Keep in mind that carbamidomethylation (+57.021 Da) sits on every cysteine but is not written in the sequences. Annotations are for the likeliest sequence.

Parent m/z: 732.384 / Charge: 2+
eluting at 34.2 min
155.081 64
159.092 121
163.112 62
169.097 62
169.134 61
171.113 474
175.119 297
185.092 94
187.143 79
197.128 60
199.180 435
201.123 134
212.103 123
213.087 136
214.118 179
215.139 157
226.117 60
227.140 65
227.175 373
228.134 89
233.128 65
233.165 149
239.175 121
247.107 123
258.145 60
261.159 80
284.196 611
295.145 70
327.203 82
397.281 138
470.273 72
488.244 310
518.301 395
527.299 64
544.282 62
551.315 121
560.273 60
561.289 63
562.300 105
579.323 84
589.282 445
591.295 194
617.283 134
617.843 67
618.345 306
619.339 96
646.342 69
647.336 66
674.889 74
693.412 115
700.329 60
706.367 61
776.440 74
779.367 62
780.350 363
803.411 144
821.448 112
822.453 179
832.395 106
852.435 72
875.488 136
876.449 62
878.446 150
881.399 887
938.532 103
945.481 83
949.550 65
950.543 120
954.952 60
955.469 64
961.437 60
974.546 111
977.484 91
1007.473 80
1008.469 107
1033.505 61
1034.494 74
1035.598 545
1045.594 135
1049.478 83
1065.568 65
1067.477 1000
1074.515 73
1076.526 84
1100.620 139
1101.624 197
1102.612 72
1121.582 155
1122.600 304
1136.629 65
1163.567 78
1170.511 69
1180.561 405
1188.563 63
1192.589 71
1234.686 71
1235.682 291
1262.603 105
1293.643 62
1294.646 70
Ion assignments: 175.119 -> y1 +R; 488.244 -> y4 +PSE; 617.283 -> y5 +E; 780.350 -> y6 +Y; 881.399 -> y7 +T; 1067.477 -> y8 +W; 1180.561 -> y9 +L; 1293.643 -> y10 +I; 171.113 -> b2 +AV; 284.196 -> b3 +I; 397.281 -> b4 +L; 159.092 -> imm W; 1294.646 -> y10 13C
Sequence: AVILWTYEPSER
Assignment confidence: probable, 90%
Not ruled out: none close
PTMs: none | Chemical formula: C68H102N16O20 | Backbone bonds with an ion: 8 of 11 | Neutral mass: 1462.753 Da | Order not shown by the fragments: A1-V2, P9-E11

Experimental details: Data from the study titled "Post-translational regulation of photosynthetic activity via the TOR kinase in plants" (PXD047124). The material is from Nicotiana benthamiana. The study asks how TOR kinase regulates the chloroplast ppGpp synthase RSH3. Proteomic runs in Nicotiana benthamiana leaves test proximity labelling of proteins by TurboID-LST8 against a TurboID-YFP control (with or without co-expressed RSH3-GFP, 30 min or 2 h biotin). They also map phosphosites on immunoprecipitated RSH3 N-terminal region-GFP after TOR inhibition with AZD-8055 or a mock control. Conditions of this sample: material: leaf; treatment: biotin labelling; extract: streptavidin enrichment of biotinylated proteins. For digestion, trypsin was used. MS2 spectra: HCD, acquired on Q Exactive.